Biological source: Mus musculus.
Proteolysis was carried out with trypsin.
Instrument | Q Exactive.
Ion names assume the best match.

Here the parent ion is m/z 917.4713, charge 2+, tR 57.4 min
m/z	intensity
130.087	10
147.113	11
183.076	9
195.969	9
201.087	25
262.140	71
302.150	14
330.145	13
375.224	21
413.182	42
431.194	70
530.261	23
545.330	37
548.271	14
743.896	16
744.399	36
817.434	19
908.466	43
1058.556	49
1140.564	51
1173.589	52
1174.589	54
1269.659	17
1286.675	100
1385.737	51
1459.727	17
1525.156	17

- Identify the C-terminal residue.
  Lysine, symbol K.

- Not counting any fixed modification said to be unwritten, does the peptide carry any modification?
  None.

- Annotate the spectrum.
  147.113 = y1 +K, 262.140 = y2 +D, 375.224 = y3 +I, 545.330 = y5 +GI, 1058.556 = y9, 1173.589 = y10 +D, 1286.675 = y11 +I, 1385.737 = y12 +V, 743.896 = y13^2+ +T, 817.434 = y14^2+ +F, 201.087 = b2 +EA, 548.271 = b5 +FTV, 1174.589 = b10, 1459.727 = b13 +DGI, 130.087 = y1-NH3, 1269.659 = y11-NH3, 183.076 = b2-H2O, 330.145 = b3-H2O, 431.194 = b4-H2O, 530.261 = b5-H2O, 908.466 = precursor-H2O^2+

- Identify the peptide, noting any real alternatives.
  EAFTVIDQNRDGIIDK (0.99)